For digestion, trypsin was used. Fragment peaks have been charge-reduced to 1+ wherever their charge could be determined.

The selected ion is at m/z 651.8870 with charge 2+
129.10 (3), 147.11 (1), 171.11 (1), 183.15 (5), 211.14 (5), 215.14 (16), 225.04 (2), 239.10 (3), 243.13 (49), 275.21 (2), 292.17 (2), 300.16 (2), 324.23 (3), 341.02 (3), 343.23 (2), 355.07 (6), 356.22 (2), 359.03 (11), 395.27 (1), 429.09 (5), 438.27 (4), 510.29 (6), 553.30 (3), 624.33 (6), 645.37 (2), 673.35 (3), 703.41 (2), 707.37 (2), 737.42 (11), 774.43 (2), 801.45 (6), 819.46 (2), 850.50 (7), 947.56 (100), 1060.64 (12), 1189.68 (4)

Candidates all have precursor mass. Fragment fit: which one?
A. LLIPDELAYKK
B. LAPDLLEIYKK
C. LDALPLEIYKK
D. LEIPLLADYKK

D, peptide LEIPLLADYKK. b and y ions matched: 4 for A, 5 for B, 6 for C and 12 for D.

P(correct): 99%
Assignments: y8 = 947.56; b2 = 243.13; a2 = 215.14; y9 = 1060.64; y6 = 737.42; y7 = 850.50; PLLAD internal = 510.29; y5 = 624.33; IP internal = 211.14; IP-CO internal = 183.15; y3 = 438.27; y10 = 1189.68; PLLADY internal = 673.35; IPL internal = 324.23; y4 = 553.30; y1-H2O = 129.10; LAD internal = 300.16; b3 = 356.22; YK internal = 292.17; y2 = 275.21; y1 = 147.11; PLLA internal = 395.27